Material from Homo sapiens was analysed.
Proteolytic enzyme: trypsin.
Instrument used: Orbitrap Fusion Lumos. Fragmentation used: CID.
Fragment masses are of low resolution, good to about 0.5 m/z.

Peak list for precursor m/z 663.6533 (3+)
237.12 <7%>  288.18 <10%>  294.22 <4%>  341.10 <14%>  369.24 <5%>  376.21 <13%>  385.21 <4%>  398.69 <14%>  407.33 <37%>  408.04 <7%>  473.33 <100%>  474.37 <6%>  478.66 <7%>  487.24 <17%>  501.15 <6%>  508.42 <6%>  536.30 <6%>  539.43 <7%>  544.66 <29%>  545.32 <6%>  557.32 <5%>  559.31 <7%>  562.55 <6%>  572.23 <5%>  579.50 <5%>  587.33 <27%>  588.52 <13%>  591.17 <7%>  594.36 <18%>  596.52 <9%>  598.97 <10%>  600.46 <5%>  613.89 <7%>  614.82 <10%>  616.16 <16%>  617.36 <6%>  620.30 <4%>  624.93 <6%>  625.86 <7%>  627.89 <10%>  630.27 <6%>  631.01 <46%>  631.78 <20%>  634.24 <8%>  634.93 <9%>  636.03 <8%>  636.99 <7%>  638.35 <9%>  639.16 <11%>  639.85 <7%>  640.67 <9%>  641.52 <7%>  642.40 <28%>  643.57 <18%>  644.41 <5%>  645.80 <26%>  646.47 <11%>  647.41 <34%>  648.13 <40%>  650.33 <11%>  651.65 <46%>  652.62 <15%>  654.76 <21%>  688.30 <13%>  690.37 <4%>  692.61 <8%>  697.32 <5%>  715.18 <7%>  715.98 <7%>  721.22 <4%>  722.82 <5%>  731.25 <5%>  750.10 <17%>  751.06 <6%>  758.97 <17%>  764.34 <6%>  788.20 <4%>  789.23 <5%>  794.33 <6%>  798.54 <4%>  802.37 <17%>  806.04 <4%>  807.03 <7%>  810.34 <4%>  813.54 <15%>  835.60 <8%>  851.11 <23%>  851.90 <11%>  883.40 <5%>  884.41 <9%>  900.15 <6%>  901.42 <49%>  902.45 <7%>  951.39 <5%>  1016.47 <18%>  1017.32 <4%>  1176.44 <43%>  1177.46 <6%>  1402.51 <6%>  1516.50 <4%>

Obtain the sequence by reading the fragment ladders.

Precursor: m/z 663.6533; charge: 3+; neutral mass: 1987.938 Da.

y series (read from the C-terminus; start 19.018, water plus a proton):
y1 376.21: +357.19 = K(+229.16)
y2 473.33: +97.12 = P
y3 587.33: +114.00 = N
y5 813.54: +226.21 = a gap that fits E + P, or L/I + L/I (order open)
Delta mass, final y ion to intact peptide (MH+): 1175.41 = an open gap

We read the b series from the N-terminus, starting from a proton (1.007):
b ion 385.21: +384.20 = an open gap
b ion 559.31: +174.10 = perhaps S + S
b ion 688.30: +128.99 = E
b ion 802.37: +114.07 = N
b ion 901.42: +99.05 = V
b ion 1016.47: +115.05 = D
b ion 1176.44: +159.97 = C(+57.02)
b ion 1402.51: +226.07 = a gap that fits E + P, or L/I + L/I (order open)
Interval from the last b ion to the full peptide (MH+ less H2O): 568.42 = an open gap

These singly charged ions give only part of the sequence: [384.20][174.10]ENVDC[Carbamidomethyl][226.07]NPK[TMT6plex].

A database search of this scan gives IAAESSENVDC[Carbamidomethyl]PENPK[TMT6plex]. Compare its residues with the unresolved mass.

384.20 = IAAE (calculated 384.201)
174.10 = SS (calculated 174.064)
226.07 = PE (calculated 226.095)
The whole peptide comes to 1987.936 Da, against 1987.938 measured.

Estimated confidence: 0.99
Peak labels: y(3)++ at 294.22; y(1) at 376.21; b(4) at 385.21; y(5)++ at 407.33; y(2) at 473.33; y(2) M+1 at 474.37; y(6)++ at 487.24; b(6) at 559.31; y(3) at 587.33; y(3) M+1 at 588.52; y(8)++ at 594.36; y(9)-H2O++ at 642.40; y(9)++ at 651.65; b(7) at 688.30; b(14)++ at 758.97; b(8) at 802.37; y(5) at 813.54; b(9)-H2O at 883.40; b(9)-NH3 at 884.41; b(9) at 901.42; b(9) M+1 at 902.45; b(10) at 1016.47; b(10) M+1 at 1017.32; b(11) at 1176.44; b(11) M+1 at 1177.46; b(13) at 1402.51